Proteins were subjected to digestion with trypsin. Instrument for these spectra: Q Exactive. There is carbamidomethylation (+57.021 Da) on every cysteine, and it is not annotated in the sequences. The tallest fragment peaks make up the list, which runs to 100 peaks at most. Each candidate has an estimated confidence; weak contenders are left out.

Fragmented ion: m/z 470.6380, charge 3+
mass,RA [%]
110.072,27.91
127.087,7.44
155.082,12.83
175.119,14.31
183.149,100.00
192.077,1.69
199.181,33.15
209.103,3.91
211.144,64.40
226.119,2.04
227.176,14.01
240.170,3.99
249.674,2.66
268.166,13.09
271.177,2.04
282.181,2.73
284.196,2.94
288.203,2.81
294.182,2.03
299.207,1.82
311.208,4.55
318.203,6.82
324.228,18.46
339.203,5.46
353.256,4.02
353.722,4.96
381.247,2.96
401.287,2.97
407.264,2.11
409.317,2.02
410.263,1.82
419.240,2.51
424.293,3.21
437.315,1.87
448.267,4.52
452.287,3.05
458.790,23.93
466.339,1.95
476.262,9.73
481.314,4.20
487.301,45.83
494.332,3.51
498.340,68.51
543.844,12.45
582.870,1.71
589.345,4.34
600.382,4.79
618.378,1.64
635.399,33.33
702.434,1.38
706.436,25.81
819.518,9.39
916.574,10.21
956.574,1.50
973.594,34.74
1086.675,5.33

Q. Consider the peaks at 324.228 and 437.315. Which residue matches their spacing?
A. A residue mass of 113.084, that of leucine or isoleucine (L/I), matches the observed gap of 113.087.

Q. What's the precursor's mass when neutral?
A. First m/z − 1.00728, then × 3: 1408.892 Da.

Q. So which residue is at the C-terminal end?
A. R, arginine.

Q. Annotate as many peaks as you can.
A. immonium H at 110.072, internal-GP-CO at 127.087, internal-GP at 155.082, y1 at 175.119, a2 at 183.149, internal-LL-CO at 199.181, internal-AH at 209.103, b2 at 211.144, internal-LL at 227.176, y4^2+ at 249.674, internal-IGP at 268.166, y2-NH3 at 271.177, internal-PLA at 282.181, internal-LIG at 284.196, y2 at 288.203, y5^2+ at 318.203, b3 at 324.228, internal-GPLA at 339.203, y6^2+ at 353.722, internal-LIGP at 381.247, y3 at 401.287, a4 at 409.317, y7^2+ at 410.263, internal-PLAH at 419.240, b4 at 437.315, y8^2+ at 458.790, a5 at 466.339, y4-NH3 at 481.314, y9^2+ at 487.301, b5 at 494.332, y4 at 498.340, y10^2+ at 543.844, y11^2+ at 600.382, y5-NH3 at 618.378, y5 at 635.399, y6 at 706.436, y7 at 819.518, y8 at 916.574, y9-NH3 at 956.574, y9 at 973.594, y10 at 1086.675

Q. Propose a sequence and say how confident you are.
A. PLLIGPLAHPLIR (confidence 99%)

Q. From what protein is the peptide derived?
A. ADP-ribose pyrophosphatase (Pden_3860, A1B8T2), residues 2 to 14.

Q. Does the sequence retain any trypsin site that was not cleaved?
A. Count: 0.